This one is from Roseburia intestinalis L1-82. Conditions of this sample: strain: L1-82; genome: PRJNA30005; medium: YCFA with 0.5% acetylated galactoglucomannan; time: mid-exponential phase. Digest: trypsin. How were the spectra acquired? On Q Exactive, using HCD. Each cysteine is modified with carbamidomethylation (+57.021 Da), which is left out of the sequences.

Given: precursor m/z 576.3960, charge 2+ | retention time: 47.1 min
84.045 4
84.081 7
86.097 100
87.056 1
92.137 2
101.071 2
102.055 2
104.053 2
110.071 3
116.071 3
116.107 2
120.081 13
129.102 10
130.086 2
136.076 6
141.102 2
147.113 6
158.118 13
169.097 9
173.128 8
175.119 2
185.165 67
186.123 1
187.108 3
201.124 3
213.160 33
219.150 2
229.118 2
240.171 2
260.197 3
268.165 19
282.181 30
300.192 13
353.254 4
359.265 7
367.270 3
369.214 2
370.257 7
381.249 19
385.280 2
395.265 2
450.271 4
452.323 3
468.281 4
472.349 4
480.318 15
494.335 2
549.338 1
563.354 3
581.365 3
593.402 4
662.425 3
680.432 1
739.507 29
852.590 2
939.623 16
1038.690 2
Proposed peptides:
  IVSIPAVIVLK - 99%
Mods: none
Elemental formula: C56H102N12O13
Monoisotopic mass: 1150.7689 Da
Precursor error: +7.4 ppm
Explained intensity: 84%
Neutral mass: 1150.777 Da
Order not fixed by the main ion series: P5-A6
Assignments: y1 147.113, y2 260.197, y3 359.265, y4 472.349, y7 739.507, y7^2 370.257, y8 852.590, y9 939.623, y10 1038.690, b2 213.160, b3 300.192, b6 581.365, b7 680.432, y1-H2O 129.102, y1-NH3 130.086, b3-H2O 282.181, b4-H2O 395.265, b6-H2O 563.354, b7-H2O 662.425, a2 185.165, internal PA-CO 141.102, internal PA 169.097, internal SI-CO 173.128, internal VS 187.108, internal SI 201.124, internal PAV 268.165, internal SIPA 369.214, internal IPAV 381.249, internal PAVIV 480.318, internal PAVIVL 593.402, immonium K-NH3 84.081, immonium L/I 86.097